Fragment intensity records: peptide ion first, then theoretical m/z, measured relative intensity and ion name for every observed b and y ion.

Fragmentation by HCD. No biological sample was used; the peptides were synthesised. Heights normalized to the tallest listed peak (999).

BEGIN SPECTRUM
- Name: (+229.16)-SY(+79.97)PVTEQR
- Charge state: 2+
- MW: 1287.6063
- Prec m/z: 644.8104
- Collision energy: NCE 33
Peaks
303.178; 999 [y2]
175.119; 539 [y1]
986.443; 360 [b6]
756.353; 290 [b4]
560.232; 240 [b2]
729.389; 210 [y6]
1114.502; 200 [b7]
432.220; 160 [y3]
533.268; 130 [y4]
317.202; 110 [b1]
857.401; 70 [b5]
972.419; 50 [y7]
END SPECTRUM

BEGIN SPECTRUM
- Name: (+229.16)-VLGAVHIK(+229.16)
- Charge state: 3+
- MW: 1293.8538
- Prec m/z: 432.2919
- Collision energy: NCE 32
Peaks
489.360; 999 [y2]
570.381; 929 [b4]
669.450; 929 [b5]
376.276; 839 [y1]
313.713; 569 [y3²⁺]
403.758; 260 [b6²⁺]
499.344; 250 [b3]
626.419; 250 [y3]
329.239; 80 [b1]
442.323; 50 [b2]
806.509; 40 [b6]
363.247; 30 [y4²⁺]
483.819; 30 [y7²⁺]
427.276; 20 [y6²⁺]
460.300; 20 [b7²⁺]
725.487; 20 [y4]
END SPECTRUM

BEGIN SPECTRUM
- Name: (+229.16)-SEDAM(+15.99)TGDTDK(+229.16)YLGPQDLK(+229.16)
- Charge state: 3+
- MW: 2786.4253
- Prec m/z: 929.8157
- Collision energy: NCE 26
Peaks
760.466; 999 [y9²⁺]
868.503; 749 [y11²⁺]
489.360; 666 [y2]
561.272; 500 [b3]
886.520; 416 [y6]
951.464; 416 [b13²⁺]
1150.044; 333 [b17²⁺]
1114.088; 250 [y16²⁺]
376.276; 166 [y1]
829.498; 166 [y5]
894.922; 166 [b12²⁺]
954.528; 166 [y13²⁺]
979.974; 166 [b14²⁺]
1052.440; 166 [b8]
1268.515; 166 [b10]
813.390; 83 [b11²⁺]
999.604; 83 [y7]
END SPECTRUM

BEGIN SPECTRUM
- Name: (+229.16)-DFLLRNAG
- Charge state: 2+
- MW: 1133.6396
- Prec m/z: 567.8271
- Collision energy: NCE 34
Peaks
605.350; 999 [b3]
790.457; 756 [y7]
345.197; 688 [b1]
437.771; 688 [b5²⁺]
718.434; 513 [b4]
530.305; 446 [y5]
494.793; 324 [b6²⁺]
492.266; 283 [b2]
147.076; 122 [y2]
643.389; 108 [y6]
417.220; 95 [y4]
261.119; 67 [y3]
END SPECTRUM

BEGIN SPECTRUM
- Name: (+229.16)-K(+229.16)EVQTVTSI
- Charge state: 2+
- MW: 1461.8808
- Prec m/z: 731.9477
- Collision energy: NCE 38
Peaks
522.826; 999 [b5²⁺]
472.302; 549 [b4²⁺]
572.361; 480 [b6²⁺]
622.884; 280 [b7²⁺]
219.134; 90 [y2]
666.400; 80 [b8²⁺]
943.598; 80 [b4]
716.471; 70 [b2]
1044.645; 70 [b5]
815.539; 60 [b3]
587.428; 40 [b1]
1143.714; 40 [b6]
132.102; 30 [y1]
320.182; 30 [y3]
1244.761; 10 [b7]
END SPECTRUM

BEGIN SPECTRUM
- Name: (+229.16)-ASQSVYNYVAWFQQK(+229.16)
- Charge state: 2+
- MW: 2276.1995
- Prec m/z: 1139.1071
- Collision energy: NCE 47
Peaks
603.330; 999 [b4]
516.298; 729 [b3]
301.207; 649 [b1]
388.239; 519 [b2]
702.398; 440 [b5]
376.276; 380 [y1]
979.505; 330 [b7]
865.462; 230 [b6]
504.334; 190 [y2]
632.393; 100 [y3]
779.461; 90 [y4]
1142.568; 90 [b8]
965.541; 30 [y5]
1036.578; 20 [y6]
1241.636; 20 [b9]
END SPECTRUM

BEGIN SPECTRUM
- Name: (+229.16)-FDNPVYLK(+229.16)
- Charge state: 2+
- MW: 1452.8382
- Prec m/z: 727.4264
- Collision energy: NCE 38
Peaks
492.266; 999 [b2]
376.276; 599 [y1]
606.308; 529 [b3]
652.423; 430 [y3]
848.544; 370 [y5]
489.360; 350 [y2]
802.430; 270 [b5]
377.239; 230 [b1]
703.361; 180 [b4]
965.493; 180 [b6]
962.587; 170 [y6]
1078.577; 90 [b7]
751.492; 80 [y4]
1077.614; 80 [y7]
END SPECTRUM

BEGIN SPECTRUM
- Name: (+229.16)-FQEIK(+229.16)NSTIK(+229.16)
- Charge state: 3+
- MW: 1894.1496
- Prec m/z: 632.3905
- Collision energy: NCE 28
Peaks
376.276; 999 [y1]
634.340; 699 [b3]
377.239; 559 [b1]
631.416; 549 [y7²⁺]
791.482; 549 [y5]
759.966; 539 [y9²⁺]
552.845; 410 [b5²⁺]
677.440; 390 [y4]
747.424; 380 [b4]
489.360; 370 [y2]
505.297; 370 [b2]
703.906; 340 [b8²⁺]
574.874; 330 [y6²⁺]
609.866; 320 [b6²⁺]
590.407; 310 [y3]
653.382; 290 [b7²⁺]
695.937; 290 [y8²⁺]
1104.682; 130 [b5]
1148.740; 100 [y6]
1218.725; 40 [b6]
END SPECTRUM

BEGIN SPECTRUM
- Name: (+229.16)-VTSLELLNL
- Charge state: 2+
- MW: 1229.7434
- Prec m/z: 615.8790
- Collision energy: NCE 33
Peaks
759.445; 999 [b5]
872.529; 819 [b6]
246.145; 240 [y2]
985.613; 210 [b7]
630.402; 170 [b4]
517.318; 70 [b3]
132.102; 30 [y1]
329.239; 30 [b1]
359.229; 30 [y3]
430.286; 20 [b2]
1099.656; 20 [b8]
714.440; 10 [y6]
END SPECTRUM

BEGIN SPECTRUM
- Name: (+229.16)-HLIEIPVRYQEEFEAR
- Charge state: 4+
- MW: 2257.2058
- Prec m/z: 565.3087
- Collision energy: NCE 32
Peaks
712.352; 999 [y11²⁺]
480.313; 470 [b2]
722.440; 400 [b4]
361.724; 360 [b4²⁺]
367.229; 320 [b1]
833.415; 250 [y13²⁺]
246.156; 170 [y2]
768.894; 130 [y12²⁺]
593.397; 120 [b3]
297.202; 90 [b3²⁺]
475.237; 70 [y11³⁺]
522.267; 70 [y4]
240.660; 60 [b2²⁺]
175.119; 50 [y1]
651.310; 40 [y5]
663.826; 40 [y10²⁺]
184.118; 20 [b1²⁺]
375.199; 20 [y3]
418.266; 20 [b5²⁺]
614.291; 20 [y9²⁺]
780.352; 20 [y6]
835.524; 20 [b5]
889.957; 20 [y14²⁺]
1071.474; 20 [y8]
END SPECTRUM